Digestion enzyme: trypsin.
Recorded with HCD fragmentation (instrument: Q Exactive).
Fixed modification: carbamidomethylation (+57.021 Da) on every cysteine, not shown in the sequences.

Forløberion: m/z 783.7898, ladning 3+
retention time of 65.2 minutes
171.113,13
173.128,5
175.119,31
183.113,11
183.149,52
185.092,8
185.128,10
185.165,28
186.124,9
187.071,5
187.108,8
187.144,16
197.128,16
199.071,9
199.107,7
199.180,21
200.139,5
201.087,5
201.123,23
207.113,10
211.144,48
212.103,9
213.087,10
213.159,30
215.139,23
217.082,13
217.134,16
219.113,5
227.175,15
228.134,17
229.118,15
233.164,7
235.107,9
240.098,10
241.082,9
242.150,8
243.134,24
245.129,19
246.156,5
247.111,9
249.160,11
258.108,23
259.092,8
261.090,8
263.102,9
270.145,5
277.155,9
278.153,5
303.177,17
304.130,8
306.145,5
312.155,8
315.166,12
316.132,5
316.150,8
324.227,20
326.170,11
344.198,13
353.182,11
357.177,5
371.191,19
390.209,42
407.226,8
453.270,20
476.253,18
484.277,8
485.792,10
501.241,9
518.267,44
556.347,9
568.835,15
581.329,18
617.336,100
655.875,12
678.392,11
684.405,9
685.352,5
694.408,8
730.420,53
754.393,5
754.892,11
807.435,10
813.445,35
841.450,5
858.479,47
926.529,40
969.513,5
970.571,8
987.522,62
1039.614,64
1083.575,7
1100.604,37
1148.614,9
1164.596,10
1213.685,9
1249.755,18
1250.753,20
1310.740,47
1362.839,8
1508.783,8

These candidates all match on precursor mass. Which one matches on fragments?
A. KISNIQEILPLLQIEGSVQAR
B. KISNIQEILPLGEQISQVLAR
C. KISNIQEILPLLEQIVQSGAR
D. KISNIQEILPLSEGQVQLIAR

Answer: C
Per candidate, the matched b and y ions number 17 for A, 14 for B, 22 for C and 14 for D.

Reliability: 99%
Annotated peaks:
| m/z | ion |
|---|---|
| 173.128 | int IS-CO |
| 175.119 | y1 |
| 183.113 | int IS-H2O |
| 183.149 | int LP-CO |
| 185.165 | int IV-CO |
| 199.180 | int IL-CO |
| 200.139 | int NI-CO |
| 201.123 | int IS |
| 211.144 | int LP |
| 213.159 | int IV |
| 215.139 | int EI-CO |
| 227.175 | int IL |
| 228.134 | int NI |
| 240.098 | int QE-H2O |
| 242.150 | int IQ |
| 243.134 | int EI |
| 246.156 | y2 |
| 258.108 | int QE |
| 303.177 | y3 |
| 315.166 | int ISN |
| 324.227 | int ILP |
| 353.182 | int IQE-H2O |
| 371.191 | int IQE |
| 390.209 | y4 |
| 407.226 | b7^2+ |
| 453.270 | int EILP |
| 484.277 | int IQEI |
| 501.241 | y5-NH3 |
| 518.267 | y5 |
| 556.347 | b5 |
| 568.835 | b10^2+ |
| 581.329 | int PLLEQ |
| 617.336 | y6 |
| 655.875 | y12^2+ |
| 684.405 | b6 |
| 694.408 | int PLLEQI |
| 730.420 | y7 |
| 813.445 | b7 |
| 841.450 | y8-NH3 |
| 858.479 | y8 |
| 926.529 | b8 |
| 969.513 | y9-H2O |
| 987.522 | y9 |
| 1039.614 | b9 |
| 1083.575 | y10-NH3 |
| 1100.604 | y10 |
| 1213.685 | y11 |
| 1249.755 | b11 |
| 1250.753 | b11 isotope |
| 1310.740 | y12 |
| 1362.839 | b12 |